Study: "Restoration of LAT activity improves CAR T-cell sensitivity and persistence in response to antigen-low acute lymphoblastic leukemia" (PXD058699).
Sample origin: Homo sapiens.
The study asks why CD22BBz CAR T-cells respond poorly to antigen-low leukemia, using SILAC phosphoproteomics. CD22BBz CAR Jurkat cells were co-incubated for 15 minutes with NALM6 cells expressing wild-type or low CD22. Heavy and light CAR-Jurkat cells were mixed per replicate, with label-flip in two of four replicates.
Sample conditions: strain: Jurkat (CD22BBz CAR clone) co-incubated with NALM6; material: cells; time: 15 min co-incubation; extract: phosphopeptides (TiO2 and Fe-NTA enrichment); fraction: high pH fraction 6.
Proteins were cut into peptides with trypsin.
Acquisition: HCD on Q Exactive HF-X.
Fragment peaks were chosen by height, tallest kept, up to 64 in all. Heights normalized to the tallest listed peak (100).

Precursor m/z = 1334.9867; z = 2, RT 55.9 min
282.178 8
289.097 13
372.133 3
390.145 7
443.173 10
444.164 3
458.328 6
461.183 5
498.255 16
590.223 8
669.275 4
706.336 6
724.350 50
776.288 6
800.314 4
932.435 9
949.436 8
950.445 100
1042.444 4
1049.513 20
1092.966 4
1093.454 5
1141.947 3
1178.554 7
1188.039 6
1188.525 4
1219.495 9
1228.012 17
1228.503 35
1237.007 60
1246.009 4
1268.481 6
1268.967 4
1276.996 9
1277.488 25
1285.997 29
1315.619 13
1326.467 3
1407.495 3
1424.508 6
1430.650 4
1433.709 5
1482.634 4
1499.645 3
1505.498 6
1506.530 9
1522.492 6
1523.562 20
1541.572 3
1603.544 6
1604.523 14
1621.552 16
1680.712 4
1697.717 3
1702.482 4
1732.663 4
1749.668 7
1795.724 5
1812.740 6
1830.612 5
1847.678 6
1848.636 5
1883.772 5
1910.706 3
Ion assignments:
* 282.178 = y2
* 289.097 = b2
* 372.133 = b3-H2O
* 390.145 = b3
* 443.173 = b4-H2O
* 461.183 = b4
* 498.255 = y4
* 590.223 = b5
* 669.275 = internal-PEPESE
* 706.336 = y6-H2O
* 724.350 = y6
* 776.288 = b7
* 932.435 = y8-H2O
* 950.445 = y8
* 1049.513 = y9
* 1141.947 = y20-H3PO4^2
* 1178.554 = y10
* 1285.997 = p-H3PO4^2
* 1315.619 = y11
* 1326.467 = p-NH3^2
* 1430.650 = y12
* 1522.492 = b13-H3PO4
* 1621.552 = b14-H3PO4
* 1795.724 = y15-H3PO4
Best hit: C(+57.02)QTAEADS(+79.97)ES(+79.97)DHEVPEPESEMK(+4.03)
Confidence: confident, 99%
PTMs: carbamidomethylation on C1, phosphorylation on S8, phosphorylation on S10 and a SILAC label on K22 | Chemical formula: C99H151[2H]4N27O51P2S2 | Monoisotopic mass: 2667.9533 Da | Share of listed intensity explained: 50% | Bonds covered: 13 of 21 | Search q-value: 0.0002 | Protein's organism: Homo sapiens | Order taken from the database: C1-Q2, A6-D7, S8-S10, P15-E16, P17-E18, S19-E20, M21-K22